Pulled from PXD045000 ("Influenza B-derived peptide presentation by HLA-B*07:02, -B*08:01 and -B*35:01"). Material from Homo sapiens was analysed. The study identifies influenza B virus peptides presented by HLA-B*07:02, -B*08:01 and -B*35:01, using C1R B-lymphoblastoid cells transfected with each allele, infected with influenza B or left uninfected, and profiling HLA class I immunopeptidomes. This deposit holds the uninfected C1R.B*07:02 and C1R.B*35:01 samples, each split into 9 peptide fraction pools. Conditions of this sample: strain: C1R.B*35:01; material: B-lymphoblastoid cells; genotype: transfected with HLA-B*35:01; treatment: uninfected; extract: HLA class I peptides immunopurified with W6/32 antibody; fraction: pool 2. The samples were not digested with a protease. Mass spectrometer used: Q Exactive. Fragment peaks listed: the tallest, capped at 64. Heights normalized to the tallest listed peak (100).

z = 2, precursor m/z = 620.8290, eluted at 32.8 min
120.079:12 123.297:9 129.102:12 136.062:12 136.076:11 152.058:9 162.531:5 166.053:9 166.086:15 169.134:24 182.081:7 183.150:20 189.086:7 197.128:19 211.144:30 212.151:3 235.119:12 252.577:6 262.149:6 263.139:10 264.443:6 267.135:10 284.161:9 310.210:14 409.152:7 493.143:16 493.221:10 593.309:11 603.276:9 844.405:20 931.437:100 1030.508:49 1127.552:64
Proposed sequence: LPVSSSKSTSTF
Match probability: 0.99
Formula: C54H89N13O20 | Precursor mass error: +7.1 ppm | Share of listed intensity explained: 70% | Taxon: Homo sapiens | Measured neutral mass: 1239.643 Da | Residues whose order the peaks leave open: S5-S10
Peak annotations: Imm-F 120.079, y1 166.086, internal PV-CO 169.134, a2 183.150, internal ST 189.086, internal PV 197.128, b2 211.144, y2 267.135, internal PVS 284.161, b3 310.210, y8 844.405, y9 931.437, y10 1030.508, y11 1127.552